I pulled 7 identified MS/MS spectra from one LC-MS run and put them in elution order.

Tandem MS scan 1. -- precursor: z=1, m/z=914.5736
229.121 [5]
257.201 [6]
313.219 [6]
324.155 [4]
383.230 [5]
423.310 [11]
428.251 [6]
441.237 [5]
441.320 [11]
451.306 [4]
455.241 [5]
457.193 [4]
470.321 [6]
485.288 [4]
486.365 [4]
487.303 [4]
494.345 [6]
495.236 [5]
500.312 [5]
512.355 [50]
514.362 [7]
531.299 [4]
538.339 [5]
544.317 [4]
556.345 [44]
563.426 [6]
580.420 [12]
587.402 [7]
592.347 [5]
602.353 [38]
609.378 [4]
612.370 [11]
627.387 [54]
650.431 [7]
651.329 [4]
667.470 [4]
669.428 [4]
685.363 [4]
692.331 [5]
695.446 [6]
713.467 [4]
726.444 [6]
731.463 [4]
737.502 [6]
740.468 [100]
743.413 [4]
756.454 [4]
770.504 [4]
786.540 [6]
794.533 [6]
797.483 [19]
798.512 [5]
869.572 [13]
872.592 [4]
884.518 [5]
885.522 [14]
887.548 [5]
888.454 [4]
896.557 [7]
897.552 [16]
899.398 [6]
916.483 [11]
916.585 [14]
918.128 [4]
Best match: ALKKADIGV
Confidence: 0.99
Other candidates: n/a
Monoisotopic mass: 913.5597 Da | Observed mass: 913.566 Da
Fragment matches:
229.121 [5] DI internal
257.201 [6] KK internal
313.219 [6] b3
324.155 [4] ?
383.230 [5] ?
423.310 [11] b4-H2O
428.251 [6] KADI internal
441.237 [5] ?
441.320 [11] b4
451.306 [4] ?
455.241 [5] ?
457.193 [4] ?
470.321 [6] ?
485.288 [4] ?
486.365 [4] ?
487.303 [4] ?
494.345 [6] b5-H2O
495.236 [5] ?
500.312 [5] ?
512.355 [50] b5
514.362 [7] ?
531.299 [4] ?
538.339 [5] ?
544.317 [4] ?
556.345 [44] ?
563.426 [6] ?
580.420 [12] ?
587.402 [7] ?
592.347 [5] ?
602.353 [38] y6
609.378 [4] b6-H2O
612.370 [11] ?
627.387 [54] b6
650.431 [7] ?
651.329 [4] ?
667.470 [4] ?
669.428 [4] ?
685.363 [4] ?
692.331 [5] ?
695.446 [6] ?
713.467 [4] ?
726.444 [6] ?
731.463 [4] ?
737.502 [6] ?
740.468 [100] b7
743.413 [4] ?
756.454 [4] ?
770.504 [4] ?
786.540 [6] ?
794.533 [6] ?
797.483 [19] b8
798.512 [5] ?
869.572 [13] ?
872.592 [4] ?
884.518 [5] ?
885.522 [14] ?
887.548 [5] ?
888.454 [4] ?
896.557 [7] precursor-H2O
897.552 [16] precursor-NH3
899.398 [6] ?
916.483 [11] ?
916.585 [14] ?
918.128 [4] ?

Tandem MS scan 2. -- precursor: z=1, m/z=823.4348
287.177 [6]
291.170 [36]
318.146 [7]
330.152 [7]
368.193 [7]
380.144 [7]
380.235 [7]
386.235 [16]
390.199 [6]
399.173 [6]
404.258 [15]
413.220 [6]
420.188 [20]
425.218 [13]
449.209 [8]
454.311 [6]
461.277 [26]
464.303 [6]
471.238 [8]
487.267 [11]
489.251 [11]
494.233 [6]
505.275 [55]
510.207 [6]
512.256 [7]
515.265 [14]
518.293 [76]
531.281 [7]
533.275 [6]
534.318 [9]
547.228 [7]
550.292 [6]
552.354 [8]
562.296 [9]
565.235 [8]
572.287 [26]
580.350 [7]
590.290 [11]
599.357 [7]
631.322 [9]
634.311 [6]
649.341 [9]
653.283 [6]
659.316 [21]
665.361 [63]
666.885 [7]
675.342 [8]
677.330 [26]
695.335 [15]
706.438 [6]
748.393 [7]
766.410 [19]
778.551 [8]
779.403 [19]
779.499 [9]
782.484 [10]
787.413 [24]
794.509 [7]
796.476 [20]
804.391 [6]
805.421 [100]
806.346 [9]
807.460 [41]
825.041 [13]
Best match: GTFGGLGSK
Confidence: 0.99
Other candidates: n/a
Monoisotopic mass: 822.4236 Da | Species: Homo sapiens | Observed mass: 822.428 Da
Fragment matches:
287.177 [6] ?
291.170 [36] y3
318.146 [7] ?
330.152 [7] ?
368.193 [7] ?
380.144 [7] ?
380.235 [7] ?
386.235 [16] y4-H2O
390.199 [6] ?
399.173 [6] ?
404.258 [15] y4
413.220 [6] ?
420.188 [20] b5
425.218 [13] ?
449.209 [8] ?
454.311 [6] ?
461.277 [26] y5
464.303 [6] ?
471.238 [8] ?
487.267 [11] ?
489.251 [11] ?
494.233 [6] ?
505.275 [55] a6
510.207 [6] ?
512.256 [7] ?
515.265 [14] b6-H2O
518.293 [76] y6
531.281 [7] ?
533.275 [6] b6
534.318 [9] ?
547.228 [7] ?
550.292 [6] ?
552.354 [8] ?
562.296 [9] a7
565.235 [8] ?
572.287 [26] b7-H2O
580.350 [7] ?
590.290 [11] b7
599.357 [7] ?
631.322 [9] ?
634.311 [6] ?
649.341 [9] a8
653.283 [6] ?
659.316 [21] b8-H2O
665.361 [63] y7
666.885 [7] ?
675.342 [8] ?
677.330 [26] b8
695.335 [15] ?
706.438 [6] ?
748.393 [7] y8-H2O
766.410 [19] y8
778.551 [8] ?
779.403 [19] ?
779.499 [9] ?
782.484 [10] ?
787.413 [24] ?
794.509 [7] ?
796.476 [20] ?
804.391 [6] ?
805.421 [100] precursor-H2O
806.346 [9] ?
807.460 [41] ?
825.041 [13] ?

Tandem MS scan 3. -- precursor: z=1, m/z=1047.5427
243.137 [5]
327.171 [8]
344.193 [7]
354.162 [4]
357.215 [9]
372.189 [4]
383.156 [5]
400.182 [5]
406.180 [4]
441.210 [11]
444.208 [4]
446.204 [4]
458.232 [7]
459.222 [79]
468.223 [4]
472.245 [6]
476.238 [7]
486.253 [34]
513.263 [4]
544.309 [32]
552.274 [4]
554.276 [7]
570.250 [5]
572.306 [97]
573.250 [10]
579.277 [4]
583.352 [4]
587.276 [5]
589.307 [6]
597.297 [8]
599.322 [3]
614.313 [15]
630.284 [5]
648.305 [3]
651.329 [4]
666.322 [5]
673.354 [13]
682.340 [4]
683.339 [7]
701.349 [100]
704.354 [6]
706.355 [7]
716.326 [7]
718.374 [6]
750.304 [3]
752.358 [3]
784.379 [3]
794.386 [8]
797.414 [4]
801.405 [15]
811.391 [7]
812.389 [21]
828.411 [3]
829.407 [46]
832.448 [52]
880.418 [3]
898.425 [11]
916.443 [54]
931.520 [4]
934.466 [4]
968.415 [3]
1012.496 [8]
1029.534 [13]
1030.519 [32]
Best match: SQKDIEQSI
Confidence: 0.99
Other candidates: n/a
Monoisotopic mass: 1046.5244 Da | Species: Homo sapiens | Observed mass: 1046.535 Da
Fragment matches:
243.137 [5] IE internal
327.171 [8] ?
344.193 [7] b3
354.162 [4] ?
357.215 [9] KDI internal
372.189 [4] QKD internal
383.156 [5] ?
400.182 [5] ?
406.180 [4] ?
441.210 [11] b4-H2O
444.208 [4] ?
446.204 [4] ?
458.232 [7] y4-H2O
459.222 [79] b4
468.223 [4] ?
472.245 [6] ?
476.238 [7] y4
486.253 [34] KDIE internal
513.263 [4] ?
544.309 [32] a5
552.274 [4] ?
554.276 [7] ?
570.250 [5] ?
572.306 [97] b5
573.250 [10] ?
579.277 [4] ?
583.352 [4] ?
587.276 [5] ?
589.307 [6] ?
597.297 [8] ?
599.322 [3] ?
614.313 [15] ?
630.284 [5] ?
648.305 [3] ?
651.329 [4] ?
666.322 [5] ?
673.354 [13] a6
682.340 [4] ?
683.339 [7] b6-H2O
701.349 [100] b6
704.354 [6] y6
706.355 [7] ?
716.326 [7] ?
718.374 [6] ?
750.304 [3] ?
752.358 [3] ?
784.379 [3] ?
794.386 [8] ?
797.414 [4] ?
801.405 [15] a7
811.391 [7] b7-H2O
812.389 [21] b7-NH3
828.411 [3] ?
829.407 [46] b7
832.448 [52] y7
880.418 [3] ?
898.425 [11] b8-H2O
916.443 [54] b8
931.520 [4] ?
934.466 [4] ?
968.415 [3] ?
1012.496 [8] ?
1029.534 [13] precursor-H2O
1030.519 [32] precursor-NH3

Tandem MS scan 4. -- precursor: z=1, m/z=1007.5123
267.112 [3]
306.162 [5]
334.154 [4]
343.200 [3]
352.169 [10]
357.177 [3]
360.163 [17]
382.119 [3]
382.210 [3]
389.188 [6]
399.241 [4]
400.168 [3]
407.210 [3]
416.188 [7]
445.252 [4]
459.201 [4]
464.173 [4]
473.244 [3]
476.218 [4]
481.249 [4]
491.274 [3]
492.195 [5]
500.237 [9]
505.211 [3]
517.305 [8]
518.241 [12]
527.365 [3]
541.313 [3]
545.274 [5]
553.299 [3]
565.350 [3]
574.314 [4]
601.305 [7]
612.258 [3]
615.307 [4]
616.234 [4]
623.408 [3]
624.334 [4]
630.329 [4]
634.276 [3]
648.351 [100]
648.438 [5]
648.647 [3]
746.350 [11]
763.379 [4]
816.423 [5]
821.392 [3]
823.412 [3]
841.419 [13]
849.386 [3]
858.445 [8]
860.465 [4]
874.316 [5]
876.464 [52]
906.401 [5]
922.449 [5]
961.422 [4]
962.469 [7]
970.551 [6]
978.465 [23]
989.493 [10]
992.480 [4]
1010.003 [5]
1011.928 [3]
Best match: MIDIQTRM
Confidence: 0.99
Other candidates: n/a
Monoisotopic mass: 1006.4940 Da | Species: Homo sapiens | Observed mass: 1006.505 Da
Fragment matches:
267.112 [3] ?
306.162 [5] y2
334.154 [4] ?
343.200 [3] IQT internal
352.169 [10] ?
357.177 [3] DIQ internal
360.163 [17] b3
382.119 [3] ?
382.210 [3] ?
389.188 [6] ?
399.241 [4] ?
400.168 [3] ?
407.210 [3] y3
416.188 [7] ?
445.252 [4] a4
459.201 [4] ?
464.173 [4] ?
473.244 [3] b4
476.218 [4] ?
481.249 [4] ?
491.274 [3] ?
492.195 [5] ?
500.237 [9] ?
505.211 [3] ?
517.305 [8] ?
518.241 [12] y4-NH3
527.365 [3] ?
541.313 [3] ?
545.274 [5] ?
553.299 [3] ?
565.350 [3] ?
574.314 [4] ?
601.305 [7] b5
612.258 [3] ?
615.307 [4] ?
616.234 [4] ?
623.408 [3] ?
624.334 [4] ?
630.329 [4] ?
634.276 [3] ?
648.351 [100] y5
648.438 [5] ?
648.647 [3] ?
746.350 [11] y6-NH3
763.379 [4] y6
816.423 [5] ?
821.392 [3] ?
823.412 [3] ?
841.419 [13] b7-NH3
849.386 [3] ?
858.445 [8] b7
860.465 [4] ?
874.316 [5] ?
876.464 [52] y7
906.401 [5] ?
922.449 [5] ?
961.422 [4] ?
962.469 [7] ?
970.551 [6] ?
978.465 [23] ?
989.493 [10] precursor-H2O
992.480 [4] ?
1010.003 [5] ?
1011.928 [3] ?

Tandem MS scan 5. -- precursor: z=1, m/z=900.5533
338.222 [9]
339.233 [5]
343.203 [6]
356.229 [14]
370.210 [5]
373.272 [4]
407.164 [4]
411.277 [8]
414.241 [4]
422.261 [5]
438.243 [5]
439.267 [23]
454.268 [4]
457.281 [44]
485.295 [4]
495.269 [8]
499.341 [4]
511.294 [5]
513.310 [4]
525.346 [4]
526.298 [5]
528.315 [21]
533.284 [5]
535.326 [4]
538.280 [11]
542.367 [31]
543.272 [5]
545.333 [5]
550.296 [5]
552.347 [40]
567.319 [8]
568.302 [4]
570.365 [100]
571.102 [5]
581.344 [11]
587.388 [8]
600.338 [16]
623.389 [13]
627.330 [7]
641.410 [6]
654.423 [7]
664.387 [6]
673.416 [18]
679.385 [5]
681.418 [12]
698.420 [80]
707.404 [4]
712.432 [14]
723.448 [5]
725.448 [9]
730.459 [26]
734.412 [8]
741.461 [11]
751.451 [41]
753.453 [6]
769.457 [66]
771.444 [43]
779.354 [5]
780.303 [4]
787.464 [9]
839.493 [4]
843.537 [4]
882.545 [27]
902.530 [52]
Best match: GLGKTIQAI
Confidence: 0.99
Other candidates: n/a
Monoisotopic mass: 899.5440 Da | Observed mass: 899.546 Da
Fragment matches:
338.222 [9] b4-H2O
339.233 [5] ?
343.203 [6] TIQ internal
356.229 [14] b4
370.210 [5] ?
373.272 [4] ?
407.164 [4] ?
411.277 [8] ?
414.241 [4] TIQA internal
422.261 [5] ?
438.243 [5] ?
439.267 [23] b5-H2O
454.268 [4] ?
457.281 [44] b5
485.295 [4] ?
495.269 [8] ?
499.341 [4] ?
511.294 [5] ?
513.310 [4] ?
525.346 [4] ?
526.298 [5] ?
528.315 [21] y5-NH3
533.284 [5] ?
535.326 [4] ?
538.280 [11] ?
542.367 [31] a6
543.272 [5] ?
545.333 [5] y5
550.296 [5] ?
552.347 [40] b6-H2O
567.319 [8] ?
568.302 [4] ?
570.365 [100] b6
571.102 [5] ?
581.344 [11] ?
587.388 [8] ?
600.338 [16] ?
623.389 [13] ?
627.330 [7] ?
641.410 [6] ?
654.423 [7] ?
664.387 [6] ?
673.416 [18] y6
679.385 [5] ?
681.418 [12] b7-NH3
698.420 [80] b7
707.404 [4] ?
712.432 [14] y7-H2O
723.448 [5] ?
725.448 [9] ?
730.459 [26] y7
734.412 [8] ?
741.461 [11] a8
751.451 [41] b8-H2O
753.453 [6] ?
769.457 [66] b8
771.444 [43] ?
779.354 [5] ?
780.303 [4] ?
787.464 [9] ?
839.493 [4] ?
843.537 [4] y8
882.545 [27] precursor-H2O
902.530 [52] ?

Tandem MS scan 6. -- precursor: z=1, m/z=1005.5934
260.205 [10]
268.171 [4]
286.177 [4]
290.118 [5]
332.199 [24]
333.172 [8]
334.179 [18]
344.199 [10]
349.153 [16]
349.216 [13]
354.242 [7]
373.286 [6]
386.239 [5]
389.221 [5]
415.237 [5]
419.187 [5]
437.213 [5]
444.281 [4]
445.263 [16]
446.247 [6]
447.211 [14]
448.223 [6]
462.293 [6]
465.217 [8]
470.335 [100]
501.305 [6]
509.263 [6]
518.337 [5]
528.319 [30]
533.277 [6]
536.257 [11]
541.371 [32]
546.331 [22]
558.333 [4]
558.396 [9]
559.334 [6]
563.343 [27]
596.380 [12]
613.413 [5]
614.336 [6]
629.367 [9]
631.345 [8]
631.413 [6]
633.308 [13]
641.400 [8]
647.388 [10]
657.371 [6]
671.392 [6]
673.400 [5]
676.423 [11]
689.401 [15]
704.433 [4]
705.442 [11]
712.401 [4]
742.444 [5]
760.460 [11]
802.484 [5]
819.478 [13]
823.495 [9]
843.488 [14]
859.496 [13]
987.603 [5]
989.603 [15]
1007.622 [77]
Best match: SVFMAPILK
Confidence: 0.99
Other candidates: n/a
Monoisotopic mass: 1004.5729 Da | Species: Homo sapiens | Observed mass: 1004.586 Da
Fragment matches:
260.205 [10] y2
268.171 [4] ?
286.177 [4] ?
290.118 [5] ?
332.199 [24] ?
333.172 [8] ?
334.179 [18] b3
344.199 [10] ?
349.153 [16] ?
349.216 [13] ?
354.242 [7] ?
373.286 [6] y3
386.239 [5] ?
389.221 [5] ?
415.237 [5] ?
419.187 [5] ?
437.213 [5] ?
444.281 [4] ?
445.263 [16] ?
446.247 [6] ?
447.211 [14] b4-H2O
448.223 [6] ?
462.293 [6] ?
465.217 [8] b4
470.335 [100] y4
501.305 [6] ?
509.263 [6] ?
518.337 [5] ?
528.319 [30] ?
533.277 [6] ?
536.257 [11] b5
541.371 [32] y5
546.331 [22] ?
558.333 [4] ?
558.396 [9] ?
559.334 [6] ?
563.343 [27] ?
596.380 [12] ?
613.413 [5] ?
614.336 [6] ?
629.367 [9] ?
631.345 [8] ?
631.413 [6] ?
633.308 [13] b6
641.400 [8] ?
647.388 [10] ?
657.371 [6] ?
671.392 [6] ?
673.400 [5] ?
676.423 [11] ?
689.401 [15] ?
704.433 [4] ?
705.442 [11] ?
712.401 [4] ?
742.444 [5] ?
760.460 [11] ?
802.484 [5] ?
819.478 [13] y7
823.495 [9] ?
843.488 [14] ?
859.496 [13] b8
987.603 [5] ?
989.603 [15] ?
1007.622 [77] ?

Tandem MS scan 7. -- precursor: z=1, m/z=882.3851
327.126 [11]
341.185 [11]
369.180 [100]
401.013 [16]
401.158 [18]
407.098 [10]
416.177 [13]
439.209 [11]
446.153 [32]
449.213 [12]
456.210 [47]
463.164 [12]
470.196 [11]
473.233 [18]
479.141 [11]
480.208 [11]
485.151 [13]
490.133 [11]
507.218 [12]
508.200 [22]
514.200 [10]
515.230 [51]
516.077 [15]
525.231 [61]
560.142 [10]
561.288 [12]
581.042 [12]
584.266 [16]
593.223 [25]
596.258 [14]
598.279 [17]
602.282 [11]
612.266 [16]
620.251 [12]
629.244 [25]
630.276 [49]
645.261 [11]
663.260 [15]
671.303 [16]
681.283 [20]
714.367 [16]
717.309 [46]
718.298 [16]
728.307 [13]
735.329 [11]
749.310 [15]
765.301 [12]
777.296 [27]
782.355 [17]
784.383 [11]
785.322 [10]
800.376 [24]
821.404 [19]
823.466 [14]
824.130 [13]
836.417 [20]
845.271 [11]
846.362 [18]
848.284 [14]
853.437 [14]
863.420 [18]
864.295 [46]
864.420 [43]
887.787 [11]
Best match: PGVDSSSSF
Confidence: 0.99
Other candidates: n/a
Monoisotopic mass: 881.3767 Da | Species: Homo sapiens | Observed mass: 881.378 Da
Fragment matches:
327.126 [11] ?
341.185 [11] a4
369.180 [100] b4
401.013 [16] ?
401.158 [18] ?
407.098 [10] ?
416.177 [13] ?
439.209 [11] ?
446.153 [32] ?
449.213 [12] ?
456.210 [47] b5
463.164 [12] ?
470.196 [11] ?
473.233 [18] ?
479.141 [11] ?
480.208 [11] ?
485.151 [13] ?
490.133 [11] ?
507.218 [12] ?
508.200 [22] ?
514.200 [10] ?
515.230 [51] ?
516.077 [15] ?
525.231 [61] b6-H2O
560.142 [10] ?
561.288 [12] ?
581.042 [12] ?
584.266 [16] ?
593.223 [25] ?
596.258 [14] ?
598.279 [17] ?
602.282 [11] a7
612.266 [16] b7-H2O
620.251 [12] ?
629.244 [25] y6
630.276 [49] b7
645.261 [11] ?
663.260 [15] ?
671.303 [16] ?
681.283 [20] ?
714.367 [16] ?
717.309 [46] b8
718.298 [16] ?
728.307 [13] y7
735.329 [11] ?
749.310 [15] ?
765.301 [12] ?
777.296 [27] ?
782.355 [17] ?
784.383 [11] ?
785.322 [10] y8
800.376 [24] ?
821.404 [19] ?
823.466 [14] ?
824.130 [13] ?
836.417 [20] ?
845.271 [11] ?
846.362 [18] ?
848.284 [14] ?
853.437 [14] ?
863.420 [18] ?
864.295 [46] ?
864.420 [43] ?
887.787 [11] ?

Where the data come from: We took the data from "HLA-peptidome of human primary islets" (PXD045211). The sample material stems from Homo sapiens. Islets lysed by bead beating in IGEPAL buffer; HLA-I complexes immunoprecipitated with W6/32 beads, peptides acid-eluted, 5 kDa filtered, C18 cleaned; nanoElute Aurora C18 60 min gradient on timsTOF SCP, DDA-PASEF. Conditions of this sample: material: pancreatic islets; clinical group: non-diabetic donor; treatment: none (untreated); extract: HLA class I-bound peptides (W6/32 immunoprecipitation). The workflow contained no protease digestion step. The experiment used timsTOF SCP as its mass spectrometer.